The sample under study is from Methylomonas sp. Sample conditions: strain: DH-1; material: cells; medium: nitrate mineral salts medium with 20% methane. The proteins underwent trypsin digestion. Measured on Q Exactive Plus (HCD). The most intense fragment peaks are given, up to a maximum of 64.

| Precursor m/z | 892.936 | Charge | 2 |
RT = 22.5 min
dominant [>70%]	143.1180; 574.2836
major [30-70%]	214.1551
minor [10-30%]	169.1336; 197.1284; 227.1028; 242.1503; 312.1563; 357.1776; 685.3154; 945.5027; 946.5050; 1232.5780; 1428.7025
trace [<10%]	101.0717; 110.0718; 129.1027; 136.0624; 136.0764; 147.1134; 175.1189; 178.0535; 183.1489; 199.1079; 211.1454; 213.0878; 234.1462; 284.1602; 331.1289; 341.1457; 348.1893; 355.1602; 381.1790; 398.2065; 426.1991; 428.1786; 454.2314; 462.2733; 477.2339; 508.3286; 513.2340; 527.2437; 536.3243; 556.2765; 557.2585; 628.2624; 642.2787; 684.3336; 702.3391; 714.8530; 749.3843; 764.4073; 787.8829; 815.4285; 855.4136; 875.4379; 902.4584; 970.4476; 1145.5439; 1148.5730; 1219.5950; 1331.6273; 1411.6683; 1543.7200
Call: [Carbamidomethyl]-LADPVSNESLQPENSK
Certainty: 70%
Could also be: n/a
Measured neutral mass: 1783.857 Da
Fragment matches:
y1: 147.1134
y2: 234.1462
y3: 348.1893
y4: 477.2339
y5: 574.2836
y6: 702.3391
y7: 815.4285
y8: 902.4584
y10: 1145.5439
y11: 1232.5780
y13: 1428.7025
y13^2: 714.8530
y14: 1543.7200
b2: 242.1503
b3: 357.1776
b4: 454.2314
b9: 970.4476
y1-H2O: 129.1027
y5-H2O: 556.2765
y5-NH3: 557.2585
y6-H2O: 684.3336
y6-NH3: 685.3154
y13-NH3: 1411.6683
a1: 143.1180
a2: 214.1551
internal PV-CO: 169.1336
internal PV: 197.1284
internal PE-CO: 199.1079
internal DP: 213.0878
internal PE: 227.1028
internal PVS: 284.1602
internal DPV: 312.1563
internal PEN: 341.1457
internal QPE: 355.1602
internal PVSN: 398.2065
internal PENS: 428.1786
internal PVSNE: 527.2437
imm Q: 101.0717